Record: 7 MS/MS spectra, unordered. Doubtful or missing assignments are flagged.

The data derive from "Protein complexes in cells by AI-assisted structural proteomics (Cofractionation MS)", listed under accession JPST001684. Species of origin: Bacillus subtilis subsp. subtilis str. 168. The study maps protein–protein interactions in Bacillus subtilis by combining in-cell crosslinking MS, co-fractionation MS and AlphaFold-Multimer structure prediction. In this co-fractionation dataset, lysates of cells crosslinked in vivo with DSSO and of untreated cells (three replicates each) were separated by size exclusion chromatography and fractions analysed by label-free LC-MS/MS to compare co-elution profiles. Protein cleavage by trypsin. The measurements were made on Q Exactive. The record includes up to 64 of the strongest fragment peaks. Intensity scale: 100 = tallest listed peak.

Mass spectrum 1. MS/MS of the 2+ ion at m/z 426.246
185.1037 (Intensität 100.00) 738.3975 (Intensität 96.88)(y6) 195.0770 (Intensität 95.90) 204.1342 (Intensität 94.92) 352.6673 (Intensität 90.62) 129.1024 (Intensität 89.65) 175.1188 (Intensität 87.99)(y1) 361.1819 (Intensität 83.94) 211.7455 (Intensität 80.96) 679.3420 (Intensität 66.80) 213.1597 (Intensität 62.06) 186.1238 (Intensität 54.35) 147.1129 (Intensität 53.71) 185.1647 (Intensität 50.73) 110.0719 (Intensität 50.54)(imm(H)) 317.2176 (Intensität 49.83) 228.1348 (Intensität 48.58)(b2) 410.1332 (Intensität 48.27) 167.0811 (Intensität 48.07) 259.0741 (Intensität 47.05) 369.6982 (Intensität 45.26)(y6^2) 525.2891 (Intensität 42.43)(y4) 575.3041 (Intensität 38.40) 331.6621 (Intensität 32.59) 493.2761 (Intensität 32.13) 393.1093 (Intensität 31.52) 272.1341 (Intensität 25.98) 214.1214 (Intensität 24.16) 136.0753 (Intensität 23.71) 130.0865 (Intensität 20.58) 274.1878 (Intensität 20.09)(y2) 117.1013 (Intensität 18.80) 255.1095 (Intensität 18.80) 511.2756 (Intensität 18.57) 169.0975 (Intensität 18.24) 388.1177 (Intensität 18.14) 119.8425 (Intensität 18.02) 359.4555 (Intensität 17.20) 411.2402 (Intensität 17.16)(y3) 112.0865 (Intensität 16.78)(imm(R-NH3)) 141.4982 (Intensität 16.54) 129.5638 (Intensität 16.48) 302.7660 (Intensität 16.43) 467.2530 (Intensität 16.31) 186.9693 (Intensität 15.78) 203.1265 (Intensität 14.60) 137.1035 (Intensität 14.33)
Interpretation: INVNHVR, fairly high, 90%

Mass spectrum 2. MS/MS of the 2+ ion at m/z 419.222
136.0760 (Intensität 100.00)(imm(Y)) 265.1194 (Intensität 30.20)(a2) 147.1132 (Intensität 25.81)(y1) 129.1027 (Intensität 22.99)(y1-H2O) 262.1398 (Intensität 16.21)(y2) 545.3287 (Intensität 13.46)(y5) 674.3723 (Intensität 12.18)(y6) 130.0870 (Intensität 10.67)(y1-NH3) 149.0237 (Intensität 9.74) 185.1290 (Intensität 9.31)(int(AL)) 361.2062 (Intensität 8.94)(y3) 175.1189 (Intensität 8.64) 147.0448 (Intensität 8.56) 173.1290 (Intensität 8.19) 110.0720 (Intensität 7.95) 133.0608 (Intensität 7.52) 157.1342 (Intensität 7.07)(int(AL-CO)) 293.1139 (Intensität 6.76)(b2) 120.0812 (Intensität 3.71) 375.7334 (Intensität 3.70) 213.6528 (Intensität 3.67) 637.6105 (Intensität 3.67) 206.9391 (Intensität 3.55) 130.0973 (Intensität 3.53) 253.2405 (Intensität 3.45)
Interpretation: YEALVDK, fairly high, 90%

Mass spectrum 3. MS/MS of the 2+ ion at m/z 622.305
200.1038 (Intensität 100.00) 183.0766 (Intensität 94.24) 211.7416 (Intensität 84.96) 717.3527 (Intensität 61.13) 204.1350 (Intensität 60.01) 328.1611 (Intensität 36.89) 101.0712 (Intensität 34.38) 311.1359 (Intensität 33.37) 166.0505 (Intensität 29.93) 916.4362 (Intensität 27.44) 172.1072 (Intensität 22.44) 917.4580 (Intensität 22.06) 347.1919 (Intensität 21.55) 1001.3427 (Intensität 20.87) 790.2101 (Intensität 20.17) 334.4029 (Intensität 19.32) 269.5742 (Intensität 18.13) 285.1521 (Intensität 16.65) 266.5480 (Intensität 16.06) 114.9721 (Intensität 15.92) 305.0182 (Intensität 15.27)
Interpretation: none found

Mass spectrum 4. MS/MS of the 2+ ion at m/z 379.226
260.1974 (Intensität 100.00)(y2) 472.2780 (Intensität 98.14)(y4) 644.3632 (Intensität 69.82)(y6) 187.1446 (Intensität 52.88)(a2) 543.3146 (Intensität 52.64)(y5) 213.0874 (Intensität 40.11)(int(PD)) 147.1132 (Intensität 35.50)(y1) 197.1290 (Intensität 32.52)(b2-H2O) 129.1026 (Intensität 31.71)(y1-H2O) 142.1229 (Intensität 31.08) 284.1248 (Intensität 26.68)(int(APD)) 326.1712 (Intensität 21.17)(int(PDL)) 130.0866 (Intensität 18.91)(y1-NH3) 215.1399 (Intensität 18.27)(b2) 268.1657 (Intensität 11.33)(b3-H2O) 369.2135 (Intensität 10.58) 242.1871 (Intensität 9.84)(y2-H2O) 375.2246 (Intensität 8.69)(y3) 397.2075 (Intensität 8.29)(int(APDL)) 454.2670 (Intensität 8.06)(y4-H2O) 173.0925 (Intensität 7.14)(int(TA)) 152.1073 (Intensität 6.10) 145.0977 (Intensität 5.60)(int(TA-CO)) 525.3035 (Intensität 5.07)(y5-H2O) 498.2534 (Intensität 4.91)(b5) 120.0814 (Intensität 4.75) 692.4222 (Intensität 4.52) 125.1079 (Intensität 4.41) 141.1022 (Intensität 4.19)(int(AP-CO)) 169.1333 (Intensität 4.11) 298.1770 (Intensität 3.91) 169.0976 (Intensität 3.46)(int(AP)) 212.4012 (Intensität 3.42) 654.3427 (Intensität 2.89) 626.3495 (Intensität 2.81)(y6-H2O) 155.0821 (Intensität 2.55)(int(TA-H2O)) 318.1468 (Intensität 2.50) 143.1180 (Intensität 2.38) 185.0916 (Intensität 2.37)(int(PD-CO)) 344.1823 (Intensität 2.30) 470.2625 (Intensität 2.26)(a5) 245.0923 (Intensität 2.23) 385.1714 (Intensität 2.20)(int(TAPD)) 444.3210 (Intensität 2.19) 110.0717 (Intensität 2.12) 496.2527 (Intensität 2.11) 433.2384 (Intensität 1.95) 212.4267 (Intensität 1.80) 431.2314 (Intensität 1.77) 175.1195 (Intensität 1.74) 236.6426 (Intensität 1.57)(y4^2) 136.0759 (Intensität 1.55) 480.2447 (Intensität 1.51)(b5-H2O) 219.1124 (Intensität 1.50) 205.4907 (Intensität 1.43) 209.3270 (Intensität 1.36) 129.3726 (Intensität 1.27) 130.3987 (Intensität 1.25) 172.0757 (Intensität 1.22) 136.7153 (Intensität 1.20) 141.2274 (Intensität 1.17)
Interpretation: ITAPDLK, high, 99%

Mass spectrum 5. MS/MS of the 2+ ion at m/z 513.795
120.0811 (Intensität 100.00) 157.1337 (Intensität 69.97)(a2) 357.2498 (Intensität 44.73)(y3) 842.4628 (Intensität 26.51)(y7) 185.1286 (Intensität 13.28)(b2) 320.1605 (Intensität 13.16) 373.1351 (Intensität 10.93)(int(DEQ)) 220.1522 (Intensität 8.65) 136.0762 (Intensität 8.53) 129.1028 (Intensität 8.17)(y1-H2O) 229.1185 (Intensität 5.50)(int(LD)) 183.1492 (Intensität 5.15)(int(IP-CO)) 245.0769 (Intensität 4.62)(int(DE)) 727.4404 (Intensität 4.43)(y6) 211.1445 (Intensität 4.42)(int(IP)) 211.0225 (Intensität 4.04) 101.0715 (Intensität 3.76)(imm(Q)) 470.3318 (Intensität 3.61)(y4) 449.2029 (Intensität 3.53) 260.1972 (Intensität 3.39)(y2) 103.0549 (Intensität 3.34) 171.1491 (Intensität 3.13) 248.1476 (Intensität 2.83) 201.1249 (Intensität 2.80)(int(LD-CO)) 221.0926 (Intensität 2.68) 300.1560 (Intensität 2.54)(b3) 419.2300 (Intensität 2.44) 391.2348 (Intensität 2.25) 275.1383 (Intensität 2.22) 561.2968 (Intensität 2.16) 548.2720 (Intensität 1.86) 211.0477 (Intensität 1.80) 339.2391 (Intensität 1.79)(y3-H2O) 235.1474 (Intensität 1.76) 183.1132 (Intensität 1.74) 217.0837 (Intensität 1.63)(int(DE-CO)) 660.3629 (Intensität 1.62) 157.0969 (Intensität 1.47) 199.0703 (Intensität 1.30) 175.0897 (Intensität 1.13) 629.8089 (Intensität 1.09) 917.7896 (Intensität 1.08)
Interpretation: ALDEQIPLK, fairly high, 85%

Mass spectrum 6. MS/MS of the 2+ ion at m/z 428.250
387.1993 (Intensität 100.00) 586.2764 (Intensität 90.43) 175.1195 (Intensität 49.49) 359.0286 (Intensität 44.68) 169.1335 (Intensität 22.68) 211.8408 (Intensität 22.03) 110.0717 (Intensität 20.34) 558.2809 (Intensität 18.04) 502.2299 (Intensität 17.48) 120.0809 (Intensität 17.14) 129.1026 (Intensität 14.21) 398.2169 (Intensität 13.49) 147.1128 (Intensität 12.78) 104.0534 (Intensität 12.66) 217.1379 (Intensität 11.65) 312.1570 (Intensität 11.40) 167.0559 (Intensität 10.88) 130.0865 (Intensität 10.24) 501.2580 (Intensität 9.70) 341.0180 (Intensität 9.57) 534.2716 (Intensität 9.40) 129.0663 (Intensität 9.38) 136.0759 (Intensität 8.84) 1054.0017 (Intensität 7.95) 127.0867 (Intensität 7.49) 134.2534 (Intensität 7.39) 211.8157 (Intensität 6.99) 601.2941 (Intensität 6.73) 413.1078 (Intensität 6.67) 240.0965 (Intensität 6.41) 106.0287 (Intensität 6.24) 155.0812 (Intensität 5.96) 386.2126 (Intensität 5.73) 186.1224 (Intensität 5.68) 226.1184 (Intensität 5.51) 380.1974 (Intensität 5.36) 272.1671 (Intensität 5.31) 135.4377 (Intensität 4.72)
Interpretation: no peptide assigned

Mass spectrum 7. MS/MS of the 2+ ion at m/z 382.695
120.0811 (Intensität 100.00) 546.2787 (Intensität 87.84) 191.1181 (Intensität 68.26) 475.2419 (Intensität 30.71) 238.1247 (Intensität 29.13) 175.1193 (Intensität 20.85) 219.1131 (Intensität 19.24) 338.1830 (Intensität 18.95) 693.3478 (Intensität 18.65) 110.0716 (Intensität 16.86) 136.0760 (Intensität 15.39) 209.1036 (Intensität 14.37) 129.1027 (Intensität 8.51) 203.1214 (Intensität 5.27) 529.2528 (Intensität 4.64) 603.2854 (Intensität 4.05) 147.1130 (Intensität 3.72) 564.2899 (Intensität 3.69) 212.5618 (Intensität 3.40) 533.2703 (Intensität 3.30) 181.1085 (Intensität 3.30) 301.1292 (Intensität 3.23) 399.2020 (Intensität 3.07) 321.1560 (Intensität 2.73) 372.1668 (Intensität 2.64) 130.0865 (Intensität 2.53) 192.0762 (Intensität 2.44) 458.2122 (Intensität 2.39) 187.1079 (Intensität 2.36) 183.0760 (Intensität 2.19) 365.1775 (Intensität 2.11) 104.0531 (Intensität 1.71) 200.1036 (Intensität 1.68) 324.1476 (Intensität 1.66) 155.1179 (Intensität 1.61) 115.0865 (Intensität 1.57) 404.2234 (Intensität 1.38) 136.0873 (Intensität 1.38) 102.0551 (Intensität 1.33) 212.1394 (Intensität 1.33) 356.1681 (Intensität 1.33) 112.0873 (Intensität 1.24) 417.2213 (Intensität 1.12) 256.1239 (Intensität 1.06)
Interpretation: no reliable match